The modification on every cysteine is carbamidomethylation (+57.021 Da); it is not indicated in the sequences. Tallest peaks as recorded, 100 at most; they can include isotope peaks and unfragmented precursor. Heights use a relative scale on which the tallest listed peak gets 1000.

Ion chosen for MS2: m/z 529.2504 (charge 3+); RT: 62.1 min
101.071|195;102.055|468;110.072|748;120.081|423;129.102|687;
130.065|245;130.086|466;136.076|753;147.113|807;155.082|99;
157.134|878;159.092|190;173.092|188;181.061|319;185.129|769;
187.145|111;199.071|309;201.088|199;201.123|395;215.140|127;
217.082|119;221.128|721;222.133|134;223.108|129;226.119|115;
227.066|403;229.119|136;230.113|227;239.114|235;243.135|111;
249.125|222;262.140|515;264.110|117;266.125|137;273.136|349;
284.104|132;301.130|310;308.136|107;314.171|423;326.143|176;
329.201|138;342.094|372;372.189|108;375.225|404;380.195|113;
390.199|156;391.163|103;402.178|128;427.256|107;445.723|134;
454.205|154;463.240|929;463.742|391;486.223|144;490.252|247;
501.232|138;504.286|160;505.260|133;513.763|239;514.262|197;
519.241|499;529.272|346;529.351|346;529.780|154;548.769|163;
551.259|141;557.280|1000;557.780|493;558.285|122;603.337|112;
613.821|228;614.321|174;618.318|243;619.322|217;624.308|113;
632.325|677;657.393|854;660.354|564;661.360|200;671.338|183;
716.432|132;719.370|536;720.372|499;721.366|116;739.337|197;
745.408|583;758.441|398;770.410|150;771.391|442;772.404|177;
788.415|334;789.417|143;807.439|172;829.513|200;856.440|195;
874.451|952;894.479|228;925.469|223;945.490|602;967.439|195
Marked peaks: 147.11 [y1 +K]; 262.14 [y2 +D]; 375.23 [y3 +L]; 490.25 [y4 +D]; 603.34 [y5 +L]; 660.35 [y6 +G]; 788.42 [y7 +Q]; 925.47 [y8 +H]; 463.24 [y8^2+]; 513.76 [y9^2+ +T]; 557.28 [y10^2+ +S]; 613.82 [y11^2+ +L]; 671.34 [y12^2+ +D]; 129.10 [y1-18]; 130.09 [y1-17]; 770.41 [y7-18]; 771.39 [y7-17]; 505.26 [y9-17^2+]; 548.77 [y10-17^2+]; 227.07 [b2-18]; 342.09 [b3-18]; 102.06 [a1]; 217.08 [a2]; 308.14 [internal STH-18]; 326.14 [internal STH]; 454.21 [internal STHQ]; 101.07 [imm(Q)]; 110.07 [imm(H)]; 463.74 [y8^2+ isotope]; 514.26 [y9^2+ isotope]; 557.78 [y10^2+ isotope]; 558.29 [y10^2+ 2nd isotope]; 614.32 [y11^2+ isotope]; 661.36 [y6 isotope]; 789.42 [y7 isotope]
Top candidate: EDDLSTHQGLDLDK (99%)
Chemical formula: C65H104N18O28
Mass error: +1.7 ppm
Intensity explained: 40%
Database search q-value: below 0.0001
Neutral mass: 1584.729 Da
Order not shown by the fragments: E1-D2
Further peaks fit a co-eluting peptide: LAELIEQDK (2+), giving 185.13 [b2]; 314.17 [b3]; 390.20 [y3]; 427.26 [b4]; 519.24 [y4]; 632.33 [y5]; 745.41 [y6]; 874.45 [y7]; 945.49 [y8]

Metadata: The proteins underwent trypsin digestion. Fragmentation | HCD.